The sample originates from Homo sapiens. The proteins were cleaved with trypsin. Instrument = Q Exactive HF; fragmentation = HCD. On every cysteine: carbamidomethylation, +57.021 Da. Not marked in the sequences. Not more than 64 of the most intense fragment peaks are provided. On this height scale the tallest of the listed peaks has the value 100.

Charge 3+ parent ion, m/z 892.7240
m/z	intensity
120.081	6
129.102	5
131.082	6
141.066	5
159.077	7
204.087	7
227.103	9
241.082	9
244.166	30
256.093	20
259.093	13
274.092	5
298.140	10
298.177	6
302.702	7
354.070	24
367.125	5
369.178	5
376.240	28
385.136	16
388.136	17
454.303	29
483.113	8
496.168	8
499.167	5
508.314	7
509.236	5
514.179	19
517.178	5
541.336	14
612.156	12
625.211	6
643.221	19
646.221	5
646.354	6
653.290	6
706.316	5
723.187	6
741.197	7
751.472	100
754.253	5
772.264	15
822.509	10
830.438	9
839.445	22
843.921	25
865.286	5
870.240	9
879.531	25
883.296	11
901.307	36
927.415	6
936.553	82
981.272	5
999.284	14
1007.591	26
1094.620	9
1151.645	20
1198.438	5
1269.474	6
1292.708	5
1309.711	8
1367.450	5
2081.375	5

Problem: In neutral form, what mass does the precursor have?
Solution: By the relation M = (m/z − 1.00728) × 3, M is 2675.150 Da.

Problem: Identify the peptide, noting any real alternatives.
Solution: S(ph)GEEEEEEPEAAGTGSAGGAPLSPLPK
Conf.: 99%
Alternatives: none found

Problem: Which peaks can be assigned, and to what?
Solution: 129.10 is y1-18 | 131.08 is int GT-28 | 141.07 is int GT-18 | 159.08 is int GT | 227.10 is int EP | 241.08 is int EE-18 | 244.17 is y2 | 256.09 is b3-98 | 259.09 is int EE | 298.14 is int PEA | 298.18 is int PLS | 354.07 is b3 | 369.18 is int PEAA | 376.24 is y7^2 | 385.14 is b4-98 | 388.14 is int EEE | 454.30 is y4 | 483.11 is b4 | 508.31 is int PLSPL | 514.18 is b5-98 | 517.18 is int EEEE | 541.34 is y5 | 612.16 is b5 | 643.22 is b6-98 | 646.35 is y15-18^2 | 723.19 is b6-18 | 741.20 is b6 | 751.47 is y7 | 772.26 is b7-98 | 822.51 is y8 | 830.44 is y19-18^2 | 839.45 is y19^2 | 870.24 is b7 | 879.53 is y9 | 901.31 is b8-98 | 936.55 is y10 | 981.27 is b8-18 | 999.28 is b8 | 1007.59 is y11 | 1094.62 is y12 | 1151.65 is y13 | 1198.44 is b11-98 | 1269.47 is b12-98 | 1309.71 is y15 | 1367.45 is b12